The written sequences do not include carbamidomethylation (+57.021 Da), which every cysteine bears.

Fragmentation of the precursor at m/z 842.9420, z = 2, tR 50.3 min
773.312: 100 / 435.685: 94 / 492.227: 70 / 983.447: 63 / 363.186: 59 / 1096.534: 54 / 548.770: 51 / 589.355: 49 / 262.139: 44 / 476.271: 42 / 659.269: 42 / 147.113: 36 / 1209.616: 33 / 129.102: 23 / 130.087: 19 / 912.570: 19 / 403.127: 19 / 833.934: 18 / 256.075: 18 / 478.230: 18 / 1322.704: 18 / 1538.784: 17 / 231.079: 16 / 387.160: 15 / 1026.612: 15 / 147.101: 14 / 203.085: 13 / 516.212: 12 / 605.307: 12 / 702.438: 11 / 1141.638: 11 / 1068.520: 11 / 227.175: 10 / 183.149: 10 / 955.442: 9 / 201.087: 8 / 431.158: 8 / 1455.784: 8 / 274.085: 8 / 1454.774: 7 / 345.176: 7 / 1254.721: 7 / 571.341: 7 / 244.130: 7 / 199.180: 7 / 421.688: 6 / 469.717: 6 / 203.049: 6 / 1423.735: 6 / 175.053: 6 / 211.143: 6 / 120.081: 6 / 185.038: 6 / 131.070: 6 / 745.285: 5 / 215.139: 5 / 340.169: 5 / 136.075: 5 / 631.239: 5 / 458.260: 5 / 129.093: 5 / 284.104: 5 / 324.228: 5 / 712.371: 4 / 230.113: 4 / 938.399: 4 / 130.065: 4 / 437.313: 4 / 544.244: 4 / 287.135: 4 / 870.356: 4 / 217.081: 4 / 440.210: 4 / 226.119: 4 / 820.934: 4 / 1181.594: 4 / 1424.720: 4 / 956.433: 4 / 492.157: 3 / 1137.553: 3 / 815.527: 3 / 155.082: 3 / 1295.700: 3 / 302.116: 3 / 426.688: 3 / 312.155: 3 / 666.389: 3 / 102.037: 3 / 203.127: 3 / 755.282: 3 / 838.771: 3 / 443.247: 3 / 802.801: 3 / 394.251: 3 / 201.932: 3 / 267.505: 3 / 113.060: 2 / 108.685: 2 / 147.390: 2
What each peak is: 773.31 b7 | 983.45 b9 | 363.19 y3 | 1096.53 b10 | 589.36 y5 | 262.14 y2 | 476.27 y4 | 659.27 b6 | 147.11 y1 | 1209.62 b11 | 129.10 y1-H2O | 130.09 y1-NH3 | 912.57 y8 | 833.93 prec-H2O^2 | 1322.70 b12 | 1538.78 b14 | 231.08 b2 | 1026.61 y9 | 203.09 a2 | 702.44 y6 | 1141.64 y10 | 227.18 LI internal | 183.15 PL-CO internal | 201.09 AE internal | 431.16 b4 | 345.18 y3-H2O | 1254.72 y11 | 571.34 y5-H2O | 244.13 y2-H2O | 199.18 LI-CO internal | 1423.74 b13 | 211.14 PL internal | 215.14 LT internal | 458.26 y4-H2O | 284.10 b3-H2O | 324.23 PLI internal | 437.31 PLIL internal | 544.24 b5 | 870.36 b8 | 217.08 TD internal | 440.21 LDNP internal | 815.53 y7 | 155.08 T[-18.0106]A internal | 302.12 b3 | 443.25 LLTD internal
ID: M[+15.9949]T[-18.0106]AELDNPLILLTDK [90%]
Modifications: oxidation on M1 and dehydration on T2
Precursor mass error: -3.5 ppm
Matched intensity: 62%

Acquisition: The proteins underwent trypsin digestion. Precursors were fragmented using HCD; instrument: Q Exactive HF.